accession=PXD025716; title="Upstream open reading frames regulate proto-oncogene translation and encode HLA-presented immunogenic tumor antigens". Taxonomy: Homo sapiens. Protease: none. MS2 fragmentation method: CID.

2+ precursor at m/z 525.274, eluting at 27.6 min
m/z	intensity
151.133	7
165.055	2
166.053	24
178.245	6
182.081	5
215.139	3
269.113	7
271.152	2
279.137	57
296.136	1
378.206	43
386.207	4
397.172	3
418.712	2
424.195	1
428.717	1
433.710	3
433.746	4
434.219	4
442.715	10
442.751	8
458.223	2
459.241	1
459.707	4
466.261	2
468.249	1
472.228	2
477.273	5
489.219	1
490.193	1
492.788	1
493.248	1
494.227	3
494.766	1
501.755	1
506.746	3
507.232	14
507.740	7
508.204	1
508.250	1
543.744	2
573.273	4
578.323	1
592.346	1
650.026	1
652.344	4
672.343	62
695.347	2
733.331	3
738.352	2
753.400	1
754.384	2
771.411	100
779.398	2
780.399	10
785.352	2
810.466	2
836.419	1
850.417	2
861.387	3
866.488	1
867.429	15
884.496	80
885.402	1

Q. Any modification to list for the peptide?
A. Yes, the following: oxidation on M9.

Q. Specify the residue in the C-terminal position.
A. That is methionine (M).

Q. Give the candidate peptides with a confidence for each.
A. NRSNTVVIM[Oxidation]
Estimated confidence: secure, 99%

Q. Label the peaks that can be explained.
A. 166.053 = y1; 215.139 = y2-CH4SO; 271.152 = b2; 279.137 = y2; 378.206 = y3; 386.207 = b7 2+; 433.746 = b8-H2O 2+; 442.751 = b8 2+; 468.249 = y8 2+; 472.228 = b4; 477.273 = y4; 573.273 = b5; 578.323 = y5; 672.343 = b6; 753.400 = b7-H2O; 754.384 = b7-NH3; 771.411 = b7; 779.398 = y7; 866.488 = b8-H2O; 884.496 = b8

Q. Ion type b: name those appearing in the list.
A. b2, b4, b5, b6, b7 and b8.

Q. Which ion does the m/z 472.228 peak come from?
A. m/z 472.228 corresponds to b4, i.e. the first 4 residues (NRSN), charge 1+.